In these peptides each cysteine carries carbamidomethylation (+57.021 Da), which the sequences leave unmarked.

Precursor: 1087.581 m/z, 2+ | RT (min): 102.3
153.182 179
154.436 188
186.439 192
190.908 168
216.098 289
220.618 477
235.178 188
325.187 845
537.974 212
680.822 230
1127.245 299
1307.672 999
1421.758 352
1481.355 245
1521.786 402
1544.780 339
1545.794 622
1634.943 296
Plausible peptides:
1. TNPLNITLPFSFIDYYKK | 60%
2. anything else | 40%
Precursor neutral mass: 2173.147 Da
Marked peaks: [(216.098, "b(2)"), (325.187, "int. NPL"), (1307.672, "y(10)"), (1521.786, "y(12)")]

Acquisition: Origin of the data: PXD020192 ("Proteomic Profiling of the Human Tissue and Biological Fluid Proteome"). The biological source of the sample is Homo sapiens. Pulverized frozen autopsy tissue extracted with 0.2% RapiGest in ammonium bicarbonate, pooled by tissue type, reduced with DTT, alkylated with iodoacetamide, trypsin digested; label-free LC-MS/MS on Q Exactive HF-X. The sample: material: frontal cortex; clinical group: normal. The digest was prepared with trypsin. Fragmentation mode: HCD.